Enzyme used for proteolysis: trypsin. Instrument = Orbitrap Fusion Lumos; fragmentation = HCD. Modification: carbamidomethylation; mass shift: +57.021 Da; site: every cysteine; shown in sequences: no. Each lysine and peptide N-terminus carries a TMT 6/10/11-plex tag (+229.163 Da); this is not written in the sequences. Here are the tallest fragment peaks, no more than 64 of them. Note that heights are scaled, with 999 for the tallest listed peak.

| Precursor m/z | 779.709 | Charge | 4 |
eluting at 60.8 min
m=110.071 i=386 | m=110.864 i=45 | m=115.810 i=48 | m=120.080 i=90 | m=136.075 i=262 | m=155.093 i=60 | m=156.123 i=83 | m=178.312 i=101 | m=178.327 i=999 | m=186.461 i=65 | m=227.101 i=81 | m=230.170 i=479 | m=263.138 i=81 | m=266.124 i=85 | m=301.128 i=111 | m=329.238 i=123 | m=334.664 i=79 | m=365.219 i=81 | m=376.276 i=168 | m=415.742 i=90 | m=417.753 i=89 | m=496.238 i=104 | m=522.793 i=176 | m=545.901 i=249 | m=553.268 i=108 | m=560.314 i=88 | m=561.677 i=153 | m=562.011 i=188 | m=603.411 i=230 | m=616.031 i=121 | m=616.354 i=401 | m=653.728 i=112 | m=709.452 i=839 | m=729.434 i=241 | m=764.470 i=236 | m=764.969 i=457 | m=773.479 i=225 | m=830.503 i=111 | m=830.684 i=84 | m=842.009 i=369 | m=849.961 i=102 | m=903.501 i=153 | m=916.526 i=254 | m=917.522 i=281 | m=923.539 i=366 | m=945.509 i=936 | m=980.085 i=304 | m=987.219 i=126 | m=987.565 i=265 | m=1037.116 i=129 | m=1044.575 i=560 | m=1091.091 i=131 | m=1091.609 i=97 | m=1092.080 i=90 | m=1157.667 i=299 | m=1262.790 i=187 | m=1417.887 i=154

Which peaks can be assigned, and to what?
376.276 -> y(1) +K, 545.901 -> y(3)++ +KK, 603.411 -> y(4)++ +D, 1417.887 -> y(6) +PD, 709.452 -> y(6)++, 773.479 -> y(7)++ +Q, 842.009 -> y(8)++ +H, 561.677 -> y(8)+++, 923.539 -> y(9)++ +Y, 616.031 -> y(9)+++, 980.085 -> y(10)++ +L, 653.728 -> y(10)+++, 329.238 -> b(1) +V, 616.354 -> b(4) +TEG, 729.434 -> b(5) +L, 945.509 -> b(7) +TD, 1044.575 -> b(8) +V, 1157.667 -> b(9) +I, 849.961 -> b(13)++, 764.470 -> y(7)-H2O++, 764.969 -> y(7)-NH3++, 266.124 -> internal-HQ, 301.128 -> internal-YH, 110.071 -> H immonium, 136.075 -> Y immonium, 230.170 -> cleaved tag, 562.011 -> y(8)+++ isotope

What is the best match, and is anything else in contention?
VTEGLTDVILYHQPDDKKK
Reliability: 99%

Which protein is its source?
Heterogeneous nuclear ribonucleoprotein Q (SYNCRIP, O60506), residues 266 to 284.

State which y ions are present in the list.
y1, y3, y4, y6, y7, y8, y9 and y10.

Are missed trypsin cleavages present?
The number of missed sites is 2: after K17 and K18.